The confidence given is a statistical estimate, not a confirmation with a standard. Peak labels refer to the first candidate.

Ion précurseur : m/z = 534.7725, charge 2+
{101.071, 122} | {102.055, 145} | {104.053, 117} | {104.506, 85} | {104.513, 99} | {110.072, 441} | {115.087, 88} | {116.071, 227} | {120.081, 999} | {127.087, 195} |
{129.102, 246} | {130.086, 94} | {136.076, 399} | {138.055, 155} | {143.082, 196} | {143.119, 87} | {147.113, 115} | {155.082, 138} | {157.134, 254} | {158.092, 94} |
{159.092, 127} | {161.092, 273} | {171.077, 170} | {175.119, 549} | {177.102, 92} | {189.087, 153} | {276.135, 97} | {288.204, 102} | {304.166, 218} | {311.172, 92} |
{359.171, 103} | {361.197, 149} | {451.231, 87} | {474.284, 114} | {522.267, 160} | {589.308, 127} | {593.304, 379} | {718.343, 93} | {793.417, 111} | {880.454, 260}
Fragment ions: 175.119 [y1] | 304.166 [y2] | 451.231 [y3] | 522.267 [y4] | 593.304 [y5] | 793.417 [y7] | 880.454 [y8] | 189.087 [b2] | 158.092 [y1-NH3] | 171.077 [b2-H2O] | 161.092 [a2] | 115.087 [int. AA-CO] | 143.082 [int. AA] | 102.055 [immonium E] | 120.081 [immonium F]
Matches: {"TSSSLAAFER": "99%"}
PTMs: none
Molecular formula: C45H73N13O17
Calculated mass: 1067.5247 Da
Mass error: +5.3 ppm
Share of listed intensity explained: 50%
Cleavages seen: 7 of 9
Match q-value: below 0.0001
Source protein: Flavin reductase-like protein (L490_3864, A0ABR4RAM9)

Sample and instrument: The specimen is from Bordetella bronchiseptica. Experimental condition: material: cells; medium: Stainer-Scholte medium. Digestion enzyme: trypsin. Mass spectrometer: Q Exactive.